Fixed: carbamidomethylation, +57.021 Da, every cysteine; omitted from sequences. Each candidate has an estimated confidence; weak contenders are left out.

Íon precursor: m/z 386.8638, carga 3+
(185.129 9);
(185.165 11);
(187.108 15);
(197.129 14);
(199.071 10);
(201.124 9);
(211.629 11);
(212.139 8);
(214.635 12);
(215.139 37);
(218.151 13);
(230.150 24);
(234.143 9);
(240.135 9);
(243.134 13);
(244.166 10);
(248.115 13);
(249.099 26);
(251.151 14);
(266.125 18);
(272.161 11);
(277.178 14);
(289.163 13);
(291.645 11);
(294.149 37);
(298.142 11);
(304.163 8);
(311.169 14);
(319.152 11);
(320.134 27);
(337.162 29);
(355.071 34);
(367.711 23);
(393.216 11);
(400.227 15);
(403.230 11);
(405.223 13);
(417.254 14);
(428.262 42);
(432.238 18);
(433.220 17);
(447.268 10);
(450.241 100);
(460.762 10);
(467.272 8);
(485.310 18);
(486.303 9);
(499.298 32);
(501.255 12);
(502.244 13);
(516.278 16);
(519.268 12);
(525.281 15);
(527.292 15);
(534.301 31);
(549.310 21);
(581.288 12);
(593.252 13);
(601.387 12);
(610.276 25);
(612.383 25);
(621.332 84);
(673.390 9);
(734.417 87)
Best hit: QHALCVGVM(+15.99)K (confidence 0.99)
Modified residues: oxidation on M9
Error: +0.9 ppm
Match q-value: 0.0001
Measured neutral mass: 1157.570 Da
Residues whose order the peaks leave open: Q1-H2, V6-G7, M9-K10
Annotation: {"230.150": "y2-CH4SO", "248.115": "b2-H2O", "249.099": "b2-NH3", "266.125": "b2", "294.149": "y2", "319.152": "b3-H2O", "320.134": "b3-NH3", "337.162": "b3", "393.216": "y3", "432.238": "b4-H2O", "433.220": "b8++", "450.241": "b4", "485.310": "y5-CH4SO", "549.310": "y5", "593.252": "b5-NH3", "610.276": "b5"}

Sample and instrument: Origin (species): Homo sapiens. Sample conditions: health: colorectal cancer. Protease: trypsin. MS2 spectra: HCD, acquired on Q Exactive.